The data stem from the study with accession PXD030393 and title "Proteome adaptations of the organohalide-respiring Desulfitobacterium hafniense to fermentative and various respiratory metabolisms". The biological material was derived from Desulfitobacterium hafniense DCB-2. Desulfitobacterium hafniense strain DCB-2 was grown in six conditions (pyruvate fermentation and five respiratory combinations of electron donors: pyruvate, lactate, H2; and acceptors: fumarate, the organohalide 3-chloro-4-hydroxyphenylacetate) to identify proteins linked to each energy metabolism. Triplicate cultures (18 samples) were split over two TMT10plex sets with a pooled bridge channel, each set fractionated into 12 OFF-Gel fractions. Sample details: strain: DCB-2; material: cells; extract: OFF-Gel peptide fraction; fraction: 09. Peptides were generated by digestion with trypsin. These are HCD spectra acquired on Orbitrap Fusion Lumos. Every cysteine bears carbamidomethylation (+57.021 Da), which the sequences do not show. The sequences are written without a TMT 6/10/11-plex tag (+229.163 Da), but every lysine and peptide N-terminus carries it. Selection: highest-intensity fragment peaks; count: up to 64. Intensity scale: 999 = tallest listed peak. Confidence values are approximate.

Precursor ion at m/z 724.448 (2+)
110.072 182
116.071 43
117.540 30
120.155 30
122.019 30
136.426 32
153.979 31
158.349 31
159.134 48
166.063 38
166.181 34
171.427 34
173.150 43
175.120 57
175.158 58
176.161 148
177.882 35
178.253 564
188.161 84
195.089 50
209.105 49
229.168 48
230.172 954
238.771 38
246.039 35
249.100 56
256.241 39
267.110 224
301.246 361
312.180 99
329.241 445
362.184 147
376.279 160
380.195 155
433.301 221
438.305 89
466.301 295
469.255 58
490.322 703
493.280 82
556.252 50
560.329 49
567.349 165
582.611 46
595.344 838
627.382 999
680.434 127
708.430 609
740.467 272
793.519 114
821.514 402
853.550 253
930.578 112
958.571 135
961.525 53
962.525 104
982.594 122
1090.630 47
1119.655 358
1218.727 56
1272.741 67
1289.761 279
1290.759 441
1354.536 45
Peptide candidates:
  VHELIHGGK 99%
Elemental formula: C60[13C]8H112N16[15N]2O16
Calculated mass: 1446.8713 Da
Backbone bonds with an ion: 8 of 8
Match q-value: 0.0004
Protein: Phosphoribosylformylglycinamidine synthase (Dhaf_1471, B8FNZ8)
Measured neutral mass: 1446.881 Da
Matched peaks:
y(4) 627.382
tag ion 230.172
b(3) 595.344
y(3) 490.322
b(4) 708.430
b(1) 329.241
b(5) 821.514
a(1) 301.246
y(8) 1119.655
b(2) 466.301
y(5) 740.467
y(6) 853.550
HE internal 267.110
y(2) 433.301
Imm-H 110.072
a(3) 567.349
y(1) 376.279
HEL internal 380.195
HEL-H2O internal 362.184
b(6) 958.571
a(4) 680.434
y(7) 982.594
a(5) 793.519
a(6) 930.578
a(2) 438.305
HELI internal 493.280
HE-H2O internal 249.100
HG internal 195.089
y(8)++ 560.329